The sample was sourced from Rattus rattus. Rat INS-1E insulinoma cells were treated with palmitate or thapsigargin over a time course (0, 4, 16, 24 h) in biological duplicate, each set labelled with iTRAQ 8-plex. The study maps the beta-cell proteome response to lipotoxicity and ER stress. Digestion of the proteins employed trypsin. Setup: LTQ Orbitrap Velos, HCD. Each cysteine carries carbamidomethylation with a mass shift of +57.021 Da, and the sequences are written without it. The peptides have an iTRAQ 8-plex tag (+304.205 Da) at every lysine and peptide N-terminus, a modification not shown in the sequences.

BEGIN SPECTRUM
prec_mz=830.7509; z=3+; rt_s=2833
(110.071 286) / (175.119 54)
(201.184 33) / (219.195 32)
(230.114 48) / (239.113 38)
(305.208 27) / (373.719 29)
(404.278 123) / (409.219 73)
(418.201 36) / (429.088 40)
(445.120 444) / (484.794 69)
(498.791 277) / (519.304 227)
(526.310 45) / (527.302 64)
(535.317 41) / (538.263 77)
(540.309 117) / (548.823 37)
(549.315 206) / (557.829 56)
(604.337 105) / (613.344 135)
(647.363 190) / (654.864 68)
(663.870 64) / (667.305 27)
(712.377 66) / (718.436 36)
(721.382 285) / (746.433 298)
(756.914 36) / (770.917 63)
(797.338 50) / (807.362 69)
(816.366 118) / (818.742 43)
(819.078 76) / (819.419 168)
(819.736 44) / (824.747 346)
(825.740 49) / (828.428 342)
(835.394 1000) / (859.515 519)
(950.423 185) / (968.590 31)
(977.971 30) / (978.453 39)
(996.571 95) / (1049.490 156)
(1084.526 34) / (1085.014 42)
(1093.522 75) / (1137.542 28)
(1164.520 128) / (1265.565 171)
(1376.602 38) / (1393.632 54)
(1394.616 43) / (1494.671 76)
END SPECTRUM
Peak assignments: 175.119 (y1), 409.219 (y3), 538.263 (y4), 667.305 (y5), 835.394 (y7), 418.201 (y7^2+), 950.423 (y8), 1049.490 (y9), 1164.520 (y10), 1265.565 (y11), 1393.632 (y12), 1494.671 (y13), 816.366 (y14^2+), 404.278 (b1), 519.304 (b2), 647.363 (b3), 746.433 (b4), 859.515 (b5), 996.571 (b6), 498.791 (b6^2+), 549.315 (b7^2+), 613.344 (b8^2+), 663.870 (b9^2+), 721.382 (b10^2+), 770.917 (b11^2+), 828.428 (b12^2+), 1376.602 (y12-NH3), 807.362 (y14-H2O^2+), 977.971 (y17-NH3^2+), 540.309 (b7-H2O^2+), 604.337 (b8-H2O^2+), 654.864 (b9-H2O^2+), 712.377 (b10-H2O^2+), 819.419 (b12-H2O^2+), 718.436 (a4), 968.590 (a6), 824.747 (p-H2O^3+), 230.114 (internal TQ), 239.113 (internal HT), 110.071 (immonium H), 305.208 (intact tag), 1394.616 (y12 iso1)
Suggested sequence: VDQVLHTQTDVDPAEEYAR
Estimated probability: 0.99
PTMs: only the fixed ones; Monoisotopic mass: 2489.2341 Da; Mass error: -1.3 ppm; Intensity explained: 82%; Bond coverage: 16 of 18; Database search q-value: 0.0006; Precursor neutral mass: 2489.231 Da; Stretches of unproven order: P13-A14, Y17-A18